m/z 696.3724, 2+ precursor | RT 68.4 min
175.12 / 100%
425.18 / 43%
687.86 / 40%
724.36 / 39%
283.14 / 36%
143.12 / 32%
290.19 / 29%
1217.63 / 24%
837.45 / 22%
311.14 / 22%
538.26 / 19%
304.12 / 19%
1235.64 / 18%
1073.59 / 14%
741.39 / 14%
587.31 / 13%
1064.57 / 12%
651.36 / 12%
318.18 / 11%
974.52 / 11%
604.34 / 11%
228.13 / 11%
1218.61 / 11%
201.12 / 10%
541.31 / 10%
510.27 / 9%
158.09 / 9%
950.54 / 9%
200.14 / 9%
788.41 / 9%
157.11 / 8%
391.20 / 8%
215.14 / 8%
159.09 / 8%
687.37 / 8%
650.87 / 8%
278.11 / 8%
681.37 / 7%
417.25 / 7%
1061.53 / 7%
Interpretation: FYNLLHC[Carbamidomethyl]LRR
Probability: 99%
Formula: C63H98N20O14S
Error: +0.7 ppm
Matched intensity: 69%
Bond coverage: 7 of 9
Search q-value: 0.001
Observed mass: 1390.730 Da
Specificity: one end was not made by the enzyme
Peak labels: 175.12 [y1]; 604.34 [y4]; 741.39 [y5]; 541.31 [y8 2+]; 311.14 [b2]; 425.18 [b3]; 538.26 [b4]; 788.41 [b6]; 1061.53 [b8]; 1217.63 [b9]; 157.11 [y1-H2O]; 158.09 [y1-NH3]; 587.31 [y4-NH3]; 724.36 [y5-NH3]; 837.45 [y6-NH3]; 950.54 [y7-NH3]; 283.14 [a2]; 510.27 [a4]; 687.37 [prec-H2O 2+]; 687.86 [prec-NH3 2+]; 200.14 [internal-NL-CO]; 228.13 [internal-NL]; 278.11 [internal-YN]; 391.20 [internal-YNL]

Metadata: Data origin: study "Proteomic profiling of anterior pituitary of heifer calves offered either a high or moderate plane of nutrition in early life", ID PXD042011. The origin of the sample is Bos taurus. Experimental condition: material: anterior pituitary; time: 21 weeks of age. Proteolysis was carried out with trypsin. Fragmentation: HCD; instrument: Q Exactive HF.